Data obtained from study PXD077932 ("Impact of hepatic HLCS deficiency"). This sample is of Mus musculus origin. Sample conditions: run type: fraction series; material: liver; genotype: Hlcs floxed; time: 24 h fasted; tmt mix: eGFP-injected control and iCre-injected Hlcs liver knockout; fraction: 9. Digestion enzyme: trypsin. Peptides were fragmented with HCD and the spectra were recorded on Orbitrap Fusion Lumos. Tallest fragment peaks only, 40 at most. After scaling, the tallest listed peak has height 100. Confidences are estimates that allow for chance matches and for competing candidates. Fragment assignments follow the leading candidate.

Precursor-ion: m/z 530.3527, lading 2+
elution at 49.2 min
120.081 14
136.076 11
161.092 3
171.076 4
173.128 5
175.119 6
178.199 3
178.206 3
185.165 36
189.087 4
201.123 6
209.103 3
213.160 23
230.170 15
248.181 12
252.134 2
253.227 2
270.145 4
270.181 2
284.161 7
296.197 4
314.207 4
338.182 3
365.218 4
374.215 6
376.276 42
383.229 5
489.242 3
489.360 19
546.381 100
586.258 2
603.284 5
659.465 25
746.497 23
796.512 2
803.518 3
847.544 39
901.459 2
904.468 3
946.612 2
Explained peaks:
* 546.381 = y3+
* 376.276 = y1+
* 847.544 = y6+
* 185.165 = a2+
* 659.465 = y4+
* 746.497 = y5+
* 213.160 = b2+
* 489.360 = y2+
* 230.170 = whole tag
* 201.123 = internal VT
* 383.229 = b4-H2O+
* 173.128 = internal VT-CO
* 314.207 = b3+
* 296.197 = b3-H2O+
* 171.076 = internal TS-H2O
* 189.087 = internal TS
* 161.092 = internal TS-CO
* 946.612 = y7+
First choice: IVTSLGLK[TMT6plex], probability 99%
PTMs: a TMT 6/10/11-plex tag on K8 | Chemical formula: C46[13C]4H91N10[15N]O13 | Monoisotopic mass: 1058.6902 Da | Cleavages seen: 7 of 7 | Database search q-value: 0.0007 | Taxon: Mus musculus | Neutral mass: 1058.691 Da